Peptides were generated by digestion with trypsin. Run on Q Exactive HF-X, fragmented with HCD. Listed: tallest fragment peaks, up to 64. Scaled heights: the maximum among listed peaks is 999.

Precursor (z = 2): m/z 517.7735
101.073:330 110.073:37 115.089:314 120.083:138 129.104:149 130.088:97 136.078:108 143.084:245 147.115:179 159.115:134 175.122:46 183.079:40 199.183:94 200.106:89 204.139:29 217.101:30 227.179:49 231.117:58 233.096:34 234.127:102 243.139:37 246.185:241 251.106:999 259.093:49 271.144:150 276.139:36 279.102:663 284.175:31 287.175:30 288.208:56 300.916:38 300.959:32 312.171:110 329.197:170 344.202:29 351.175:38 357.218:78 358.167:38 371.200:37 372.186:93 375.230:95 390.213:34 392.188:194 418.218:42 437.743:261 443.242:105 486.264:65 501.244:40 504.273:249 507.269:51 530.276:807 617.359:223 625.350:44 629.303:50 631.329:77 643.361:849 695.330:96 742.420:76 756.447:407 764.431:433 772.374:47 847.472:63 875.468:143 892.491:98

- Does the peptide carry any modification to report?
  Modifications to report: none.

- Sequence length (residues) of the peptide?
  Length: 9 residues.

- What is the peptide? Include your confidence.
  DYLLSNPGR (prob. 99%)

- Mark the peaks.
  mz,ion
136.078,immonium Y
175.122,y1
199.183,internal-LL-CO
227.179,internal-LL
251.106,a2
279.102,b2
312.171,y3-NH3
329.197,y3
392.188,b3
443.242,y4
530.276,y5
625.350,y6-H2O
643.361,y6
756.447,y7
Probably co-isolated: AAQFIEEVK (2+), giving b2 143.084, y1 147.115, y2 246.185, b3 271.144, y3 375.230, y4 504.273, y5 617.359, y6 764.431, y7 892.491